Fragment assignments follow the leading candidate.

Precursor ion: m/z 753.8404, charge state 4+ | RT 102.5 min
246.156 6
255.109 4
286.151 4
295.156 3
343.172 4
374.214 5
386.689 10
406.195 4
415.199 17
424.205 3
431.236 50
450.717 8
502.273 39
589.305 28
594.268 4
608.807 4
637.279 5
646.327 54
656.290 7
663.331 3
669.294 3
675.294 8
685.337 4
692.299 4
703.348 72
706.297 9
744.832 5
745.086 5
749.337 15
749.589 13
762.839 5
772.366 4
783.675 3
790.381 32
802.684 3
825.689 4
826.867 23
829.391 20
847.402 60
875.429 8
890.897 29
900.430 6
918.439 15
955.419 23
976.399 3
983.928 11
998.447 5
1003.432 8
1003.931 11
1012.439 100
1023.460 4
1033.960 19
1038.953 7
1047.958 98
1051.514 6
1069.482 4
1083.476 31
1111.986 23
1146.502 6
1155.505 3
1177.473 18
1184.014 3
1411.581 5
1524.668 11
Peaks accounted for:
246.156  y2
374.214  y3
431.236  y4
502.273  y5
589.305  y6
295.156  y6++
646.327  y7
703.348  y8
790.381  y9
847.402  y10
424.205  y10++
918.439  y11
976.399  b6
1177.473  b8
1411.581  b10
706.297  b10++
1524.668  b11
762.839  b11++
826.867  b12++
890.897  b13++
594.268  b13+++
955.419  b14++
637.279  b14+++
983.928  b15++
656.290  b15+++
1012.439  b16++
675.294  b16+++
1047.958  b17++
1083.476  b18++
1111.986  b19++
1155.505  b20++
1184.014  b21++
286.151  y6-H2O++
685.337  y8-H2O
343.172  y8-H2O++
772.366  y9-H2O
386.689  y9-H2O++
829.391  y10-H2O
415.199  y10-H2O++
900.430  y11-H2O
450.717  y11-H2O++
1003.432  b16-H2O++
1003.931  b16-NH3++
1038.953  b17-H2O++
1146.502  b20-H2O++
749.337  prec-H2O++++
749.589  prec-NH3++++
Rank 1: WREFC[Nethylmaleimide]ESNPHIQQEGGAAGSGGSAGQAR (confidence 99%)
PTMs: N-ethylmaleimide on C5; Monoisotopic mass: 3011.3329 Da; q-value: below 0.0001; Measured neutral mass: 3011.332 Da

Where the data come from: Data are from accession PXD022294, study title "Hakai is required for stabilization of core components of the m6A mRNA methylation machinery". The biological material was derived from Drosophila melanogaster. Digestion protease: trypsin. The peptide ions were fragmented by HCD; the mass spectrometer was Q Exactive Plus.